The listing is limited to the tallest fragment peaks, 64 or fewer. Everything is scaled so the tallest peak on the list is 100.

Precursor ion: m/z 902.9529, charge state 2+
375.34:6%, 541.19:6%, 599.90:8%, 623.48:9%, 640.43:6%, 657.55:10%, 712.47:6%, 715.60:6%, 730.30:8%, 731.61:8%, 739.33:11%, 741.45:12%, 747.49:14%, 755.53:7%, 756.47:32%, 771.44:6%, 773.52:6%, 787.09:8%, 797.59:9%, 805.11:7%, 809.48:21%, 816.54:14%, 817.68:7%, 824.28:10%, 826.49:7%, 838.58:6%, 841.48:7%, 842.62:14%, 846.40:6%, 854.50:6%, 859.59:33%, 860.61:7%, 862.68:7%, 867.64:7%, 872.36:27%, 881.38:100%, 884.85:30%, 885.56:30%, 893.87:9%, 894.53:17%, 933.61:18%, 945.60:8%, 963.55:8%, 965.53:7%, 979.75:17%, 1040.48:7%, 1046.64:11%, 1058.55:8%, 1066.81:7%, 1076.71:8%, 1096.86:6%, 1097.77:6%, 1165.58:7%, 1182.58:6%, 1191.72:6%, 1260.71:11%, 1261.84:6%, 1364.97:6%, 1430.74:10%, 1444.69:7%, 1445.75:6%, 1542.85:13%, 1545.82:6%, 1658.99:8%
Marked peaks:
* 747.49 = y7
* 846.40 = y8
* 933.61 = y9
* 1046.64 = y10
* 1545.82 = y15
* 773.52 = y15 2+
* 1058.55 = b10
* 1658.99 = b16
* 541.19 = b5-H2O
* 741.45 = b7-H2O
* 854.50 = b8-H2O
* 731.61 = a7
* 893.87 = precursor-H2O 2+
Best hit: (carb)-SEIEGTVISVNQEAASK 35%; alternatively other 65%
Precursor neutral mass: 1803.891 Da

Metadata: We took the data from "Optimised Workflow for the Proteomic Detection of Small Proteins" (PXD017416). Sampled organism(s): Bacillus subtilis subsp. subtilis str. 168. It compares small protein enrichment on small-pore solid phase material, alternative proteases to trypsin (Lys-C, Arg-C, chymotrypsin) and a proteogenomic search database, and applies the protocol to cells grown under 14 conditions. Experimental condition: strain: 168 trp+; material: cells; extract: Lys-C digest; method: LTQ Orbitrap Elite, CID. Protease: trypsin. Fragmentation mode: CID. The fragment scans are low resolution (about ±0.5 m/z).